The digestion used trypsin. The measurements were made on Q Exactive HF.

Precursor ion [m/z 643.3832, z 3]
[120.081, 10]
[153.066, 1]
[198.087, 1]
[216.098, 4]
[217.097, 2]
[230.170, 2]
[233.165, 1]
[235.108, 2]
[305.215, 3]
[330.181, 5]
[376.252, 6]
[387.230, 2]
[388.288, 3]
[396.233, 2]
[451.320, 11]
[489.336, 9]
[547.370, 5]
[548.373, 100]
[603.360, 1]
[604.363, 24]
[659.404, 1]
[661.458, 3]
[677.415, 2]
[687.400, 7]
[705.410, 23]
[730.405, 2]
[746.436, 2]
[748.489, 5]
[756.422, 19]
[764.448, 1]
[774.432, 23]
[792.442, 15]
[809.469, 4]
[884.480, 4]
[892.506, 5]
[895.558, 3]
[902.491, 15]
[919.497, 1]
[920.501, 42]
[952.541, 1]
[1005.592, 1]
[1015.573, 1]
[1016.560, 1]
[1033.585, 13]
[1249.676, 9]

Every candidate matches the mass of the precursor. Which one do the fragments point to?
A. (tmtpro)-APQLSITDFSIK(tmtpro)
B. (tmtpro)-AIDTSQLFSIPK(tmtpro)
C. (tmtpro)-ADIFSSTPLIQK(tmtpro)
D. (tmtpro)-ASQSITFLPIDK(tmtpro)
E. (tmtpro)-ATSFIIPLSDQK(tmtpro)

Answer: B ((tmtpro)-AIDTSQLFSIPK(tmtpro)).

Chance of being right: 99%
Annotated peaks: 120.081 -> Imm-F, 198.087 -> internal-SQ-H2O, 216.098 -> internal-SQ, 217.097 -> internal-FS-H2O, 235.108 -> internal-FS, 305.215 -> whole tag, 376.252 -> b1, 451.320 -> y1, 489.336 -> b2, 548.373 -> y2, 603.360 -> y8-H2O²⁺, 604.363 -> b3, 661.458 -> y3, 677.415 -> a4, 687.400 -> b4-H2O, 705.410 -> b4, 748.489 -> y4, 764.448 -> a5, 774.432 -> b5-H2O, 792.442 -> b5, 892.506 -> a6, 895.558 -> y5, 902.491 -> b6-H2O, 920.501 -> b6, 1005.592 -> a7, 1015.573 -> b7-H2O, 1016.560 -> b7-NH3, 1033.585 -> b7, 1249.676 -> b9-H2O